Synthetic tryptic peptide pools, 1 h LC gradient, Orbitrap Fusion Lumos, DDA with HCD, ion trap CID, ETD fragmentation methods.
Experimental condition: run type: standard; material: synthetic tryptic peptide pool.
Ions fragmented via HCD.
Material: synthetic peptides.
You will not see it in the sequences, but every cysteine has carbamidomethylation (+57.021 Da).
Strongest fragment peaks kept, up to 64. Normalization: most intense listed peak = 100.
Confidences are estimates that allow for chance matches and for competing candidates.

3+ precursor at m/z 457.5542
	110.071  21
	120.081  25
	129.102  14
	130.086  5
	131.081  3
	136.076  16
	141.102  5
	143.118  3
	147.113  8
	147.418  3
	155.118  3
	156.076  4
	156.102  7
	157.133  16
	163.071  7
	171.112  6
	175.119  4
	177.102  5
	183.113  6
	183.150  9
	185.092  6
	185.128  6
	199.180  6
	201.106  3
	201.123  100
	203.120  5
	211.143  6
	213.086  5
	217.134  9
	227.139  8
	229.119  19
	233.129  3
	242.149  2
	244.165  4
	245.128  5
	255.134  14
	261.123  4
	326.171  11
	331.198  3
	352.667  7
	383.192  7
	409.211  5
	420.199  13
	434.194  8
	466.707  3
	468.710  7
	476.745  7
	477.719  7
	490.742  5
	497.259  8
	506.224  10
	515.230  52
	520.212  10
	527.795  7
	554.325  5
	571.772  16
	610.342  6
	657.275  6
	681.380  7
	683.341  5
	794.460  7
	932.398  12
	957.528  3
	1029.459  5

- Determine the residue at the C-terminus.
  Glycine [G].

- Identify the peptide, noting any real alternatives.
  DILPFQHHGYSG (0.99)

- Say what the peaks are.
  163.071 y2 +SG | 520.212 y5 +HGY | 657.275 y6 +H | 932.398 y8 +FQ | 466.707 y8^2 | 1029.459 y9 +P | 515.230 y9^2 | 571.772 y10^2 +L | 229.119 b2 +DI | 506.224 y9-H2O^2 | 201.123 a2 | 183.150 LP-CO internal | 211.143 LP internal | 217.134 PF-CO internal | 245.128 PF internal | 110.071 immonium H | 120.081 immonium F | 136.076 immonium Y

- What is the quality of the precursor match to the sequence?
  Against the calculated m/z of 457.5544, the error is -0.5 ppm.

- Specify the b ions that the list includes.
  b2.

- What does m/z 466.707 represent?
  It is y8^2 at m/z 466.707: the last 8 residues (FQHHGYSG), charge 2+.